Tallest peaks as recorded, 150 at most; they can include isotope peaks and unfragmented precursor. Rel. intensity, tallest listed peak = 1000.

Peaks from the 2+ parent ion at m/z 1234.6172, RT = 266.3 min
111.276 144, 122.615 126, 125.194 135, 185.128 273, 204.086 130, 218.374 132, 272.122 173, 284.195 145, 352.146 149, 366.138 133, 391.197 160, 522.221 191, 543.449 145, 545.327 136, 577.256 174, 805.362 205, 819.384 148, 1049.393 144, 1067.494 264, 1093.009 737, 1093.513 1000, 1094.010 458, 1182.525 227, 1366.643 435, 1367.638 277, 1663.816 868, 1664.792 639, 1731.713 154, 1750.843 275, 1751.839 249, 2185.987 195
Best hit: IAVPSSYSPTVALDYVLDADTDR (probable, 90%)
PTMs: none; Chemical formula: C109H170N26O39; Calculated monoisotopic mass: 2467.2118 Da; Mass error: +3.2 ppm; Matched intensity: 71%; Backbone bonds with an ion: 10 of 22; Protein: Integrin alpha-7 (ITGA7, Q13683); Observed mass: 2467.220 Da; Residues the ladder does not order: I1-A2, P4-Y7, P9-V11, A12-L13, Y15-V16, L17-D18, A19-D20, T21-R23
Matched peaks:
b2 185.128
PSS internal 272.122
b3 284.195
y3 391.197
PSSYS internal 522.221
y5 577.256
y7 805.362
y9 1067.494
y20 2+ 1093.009
y20 2+ iso1 1093.513
y20 2+ iso2 1094.010
y10 1182.525
y12 1366.643
y12 iso1 1367.638
y15 1663.816
y16 1750.843
y16 iso1 1751.839

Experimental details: This one is from Homo sapiens. The sample: fraction: 10. Fragmentation type: HCD.